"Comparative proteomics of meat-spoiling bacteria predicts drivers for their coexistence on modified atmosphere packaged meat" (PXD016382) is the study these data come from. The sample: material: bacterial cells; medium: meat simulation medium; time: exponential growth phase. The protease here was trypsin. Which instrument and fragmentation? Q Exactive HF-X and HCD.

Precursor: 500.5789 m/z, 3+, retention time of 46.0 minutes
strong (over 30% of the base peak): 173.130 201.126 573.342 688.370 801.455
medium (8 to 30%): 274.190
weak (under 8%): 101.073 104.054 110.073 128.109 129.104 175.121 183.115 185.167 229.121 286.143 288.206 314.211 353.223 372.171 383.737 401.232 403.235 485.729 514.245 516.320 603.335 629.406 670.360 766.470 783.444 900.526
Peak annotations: 175.121 y1, 274.190 y2, 603.335 y5, 485.729 y8 2+, 514.245 y9 2+, 104.054 imm(M), 110.073 imm(H)
Peptide matches:
#1 MDILGHDDPTMVR: 90%
Modifications: none | Theoretical neutral mass: 1498.6908 Da | Precursor mass error: +16.0 ppm | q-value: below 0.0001 | Precursor neutral mass: 1498.715 Da | Order not shown by the fragments: M1-L4, H6-D8, P9-M11
Probable second peptide in the scan: TVLDGIEVR [z=2] - 201.126 b2, 314.211 b3, 403.235 y3, 516.320 y4, 573.342 y5, 688.370 y6, 801.455 y7, 900.526 y8